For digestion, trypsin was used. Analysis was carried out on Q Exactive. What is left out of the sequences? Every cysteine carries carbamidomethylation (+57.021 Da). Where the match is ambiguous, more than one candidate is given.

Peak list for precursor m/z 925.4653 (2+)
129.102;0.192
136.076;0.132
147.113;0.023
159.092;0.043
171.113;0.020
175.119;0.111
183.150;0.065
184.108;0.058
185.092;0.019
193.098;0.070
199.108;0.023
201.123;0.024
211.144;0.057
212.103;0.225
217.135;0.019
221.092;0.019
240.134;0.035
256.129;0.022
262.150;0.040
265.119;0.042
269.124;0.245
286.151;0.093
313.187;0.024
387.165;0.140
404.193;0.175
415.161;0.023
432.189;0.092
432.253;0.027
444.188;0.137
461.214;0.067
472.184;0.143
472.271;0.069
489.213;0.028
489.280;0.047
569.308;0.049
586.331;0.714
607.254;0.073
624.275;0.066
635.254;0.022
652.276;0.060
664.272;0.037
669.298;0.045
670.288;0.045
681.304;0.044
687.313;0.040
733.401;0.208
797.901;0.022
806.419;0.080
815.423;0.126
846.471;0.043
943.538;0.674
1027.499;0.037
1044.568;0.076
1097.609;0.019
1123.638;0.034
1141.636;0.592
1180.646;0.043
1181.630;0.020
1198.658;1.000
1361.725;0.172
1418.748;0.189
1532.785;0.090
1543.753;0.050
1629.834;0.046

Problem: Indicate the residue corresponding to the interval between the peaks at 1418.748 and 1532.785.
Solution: A residue mass of 114.043, that of asparagine (N), matches the observed gap of 114.037.

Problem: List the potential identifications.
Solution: GYPNGYGPTPLFPGGLSR (near certain)

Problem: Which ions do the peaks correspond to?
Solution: y1 (175.119), y2 (262.150), y4 (432.253), y5 (489.280), y6 (586.331), y7 (733.401), y8 (846.471), y9 (943.538), y9²⁺ (472.271), y11 (1141.636), y12 (1198.658), y13 (1361.725), y14 (1418.748), y15 (1532.785), y16 (1629.834), y16²⁺ (815.423), b2 (221.092), b4 (432.189), b5 (489.213), b6 (652.276), y6-NH3 (569.308), y11-H2O (1123.638), y12-H2O (1180.646), y12-NH3 (1181.630), y16-H2O²⁺ (806.419), b4-NH3 (415.161), b5-NH3 (472.184), b6-NH3 (635.254), a2 (193.098), a4 (404.193), a5 (461.214), a6 (624.275), int. GL (171.113), int. PL-CO (183.150), int. PN-CO (184.108), int. PT (199.108), int. LS (201.123), int. PL (211.144), int. PN (212.103), int. GPT (256.129), int. PNG (269.124), imm. Y (136.076)

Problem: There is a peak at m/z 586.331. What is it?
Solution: m/z 586.331 is due to y6, that is, the last 6 residues (PGGLSR), charge 1+.

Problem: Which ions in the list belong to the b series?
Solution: b2, b4, b5 and b6.